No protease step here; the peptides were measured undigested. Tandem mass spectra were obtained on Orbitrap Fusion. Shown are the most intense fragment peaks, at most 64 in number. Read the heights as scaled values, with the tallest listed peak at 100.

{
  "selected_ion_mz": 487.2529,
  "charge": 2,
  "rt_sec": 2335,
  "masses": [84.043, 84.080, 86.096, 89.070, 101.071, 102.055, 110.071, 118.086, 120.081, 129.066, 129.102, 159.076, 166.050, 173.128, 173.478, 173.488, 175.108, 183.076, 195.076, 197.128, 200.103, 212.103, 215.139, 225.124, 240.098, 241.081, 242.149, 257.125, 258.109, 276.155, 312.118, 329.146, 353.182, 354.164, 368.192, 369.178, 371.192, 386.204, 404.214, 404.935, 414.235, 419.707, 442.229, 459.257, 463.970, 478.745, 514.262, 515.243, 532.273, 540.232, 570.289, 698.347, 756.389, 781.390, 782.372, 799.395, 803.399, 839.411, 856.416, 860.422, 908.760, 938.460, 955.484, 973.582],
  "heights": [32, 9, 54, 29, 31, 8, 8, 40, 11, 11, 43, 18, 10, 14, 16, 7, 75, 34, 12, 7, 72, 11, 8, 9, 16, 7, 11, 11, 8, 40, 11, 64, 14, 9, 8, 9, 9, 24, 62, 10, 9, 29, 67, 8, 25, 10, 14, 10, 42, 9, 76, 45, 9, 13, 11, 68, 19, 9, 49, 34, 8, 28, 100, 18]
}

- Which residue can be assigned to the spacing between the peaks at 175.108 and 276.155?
  Difference 101.047, in line with threonine (T) (residue mass 101.048).

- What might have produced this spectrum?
  AQELQQTGV - confident, 99%

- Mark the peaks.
  118.086: y(1); 175.108: y(2); 276.155: y(3); 404.214: y(4); 532.273: y(5); 200.103: b(2); 329.146: b(3); 442.229: b(4); 570.289: b(5); 698.347: b(6); 799.395: b(7); 856.416: b(8); 386.204: y(4)-18; 514.262: y(5)-18; 515.243: y(5)-17; 756.389: y(7)-18; 183.076: b(2)-17; 312.118: b(3)-17; 781.390: b(7)-18; 782.372: b(7)-17; 414.235: a(4); 159.076: int(TG); 240.098: int(QE-18); 242.149: int(LQ); 257.125: int(QQ); 258.109: int(QE); 353.182: int(QEL-18); 371.192: int(QEL); 84.043: imm. E-18; 86.096: imm. L/I; 101.071: imm. Q; 102.055: imm. E

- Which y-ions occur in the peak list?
  y1, y2, y3, y4 and y5.

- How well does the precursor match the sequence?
  Using the theoretical m/z of 487.2511, one obtains an error of +3.7 ppm.

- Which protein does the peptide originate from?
  Laminin subunit beta-2 (LAMB2, P55268), residues 1215 to 1223.